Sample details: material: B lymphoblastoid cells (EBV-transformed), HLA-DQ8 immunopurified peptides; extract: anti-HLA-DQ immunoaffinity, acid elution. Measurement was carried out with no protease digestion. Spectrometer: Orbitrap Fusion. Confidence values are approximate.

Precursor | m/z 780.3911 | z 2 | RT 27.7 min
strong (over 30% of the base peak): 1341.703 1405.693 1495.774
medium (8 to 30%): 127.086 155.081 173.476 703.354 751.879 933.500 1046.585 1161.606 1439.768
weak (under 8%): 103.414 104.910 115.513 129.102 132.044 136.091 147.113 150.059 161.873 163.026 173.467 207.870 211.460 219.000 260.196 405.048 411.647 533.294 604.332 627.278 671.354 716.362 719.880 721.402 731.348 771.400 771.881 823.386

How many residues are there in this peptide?
Its length is 15 residues.

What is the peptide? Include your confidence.
GPPM[+15.9949]DISNKASGEIK
ID confidence: confident, 99%

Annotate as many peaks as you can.
127.086 = a2 | 129.102 = y1-H2O | 147.113 = y1 | 155.081 = b2 | 260.196 = y2 | 533.294 = y5 | 604.332 = y6 | 627.278 = b6 | 671.354 = y13-CH4SO++ | 703.354 = y13++ | 719.880 = y14-CH4SO++ | 751.879 = y14++ | 771.881 = parent-NH3++ | 933.500 = y9 | 1046.585 = y10 | 1161.606 = y11 | 1341.703 = y13-CH4SO | 1405.693 = y13

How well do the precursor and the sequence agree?
That is an error of +1.0 ppm, since the calculated m/z is 780.3903.